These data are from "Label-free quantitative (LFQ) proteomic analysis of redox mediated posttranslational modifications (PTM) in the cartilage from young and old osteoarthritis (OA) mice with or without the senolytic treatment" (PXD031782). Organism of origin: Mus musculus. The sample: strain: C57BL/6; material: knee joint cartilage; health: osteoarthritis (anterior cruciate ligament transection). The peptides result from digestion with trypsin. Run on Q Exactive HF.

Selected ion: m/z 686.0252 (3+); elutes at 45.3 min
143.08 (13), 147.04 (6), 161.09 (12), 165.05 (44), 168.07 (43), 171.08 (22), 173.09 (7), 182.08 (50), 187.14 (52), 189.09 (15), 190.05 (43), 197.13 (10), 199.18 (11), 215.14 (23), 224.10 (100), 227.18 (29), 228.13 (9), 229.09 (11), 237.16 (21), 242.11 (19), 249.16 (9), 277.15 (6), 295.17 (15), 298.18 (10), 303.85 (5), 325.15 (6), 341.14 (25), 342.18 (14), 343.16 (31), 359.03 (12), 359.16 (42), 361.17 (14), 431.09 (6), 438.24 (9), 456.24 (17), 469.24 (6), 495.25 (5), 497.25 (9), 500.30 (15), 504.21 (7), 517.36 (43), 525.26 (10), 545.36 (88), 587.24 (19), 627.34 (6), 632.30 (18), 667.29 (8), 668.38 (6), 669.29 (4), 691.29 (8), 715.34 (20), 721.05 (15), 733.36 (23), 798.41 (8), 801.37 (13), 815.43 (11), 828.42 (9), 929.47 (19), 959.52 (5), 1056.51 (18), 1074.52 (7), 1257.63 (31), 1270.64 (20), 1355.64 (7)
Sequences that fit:
1. STATINNIKPGADYTITLY: 90%
Chemical formula: C92H146N22O31
Mass error: +0.6 ppm
Explained intensity: 25%
Source protein: Fibronectin (Fn1, P11276)
Species: Mus musculus
Cleavage: one end was not made by the enzyme
Residues whose order the peaks leave open: S1-T2, A3-T4, I5-I8, K9-T17
Fragment annotation:
y(1)+: 182.08
b(4)-H2O+: 343.16
int(PGAD): 341.14
b(2)-H2O+: 171.08
b(14)-NH3++: 715.34
b(18)-NH3++: 929.47
b(3)-H2O+: 242.11
b(5)-H2O+: 456.24
b(2)+: 189.09
y(2)+: 295.17
b(4)+: 361.17
int(INN): 342.18
a(2)+: 161.09
b(8)+: 815.43
b(8)-NH3+: 798.41
int(PGADY): 504.21
y(2)-H2O+: 277.15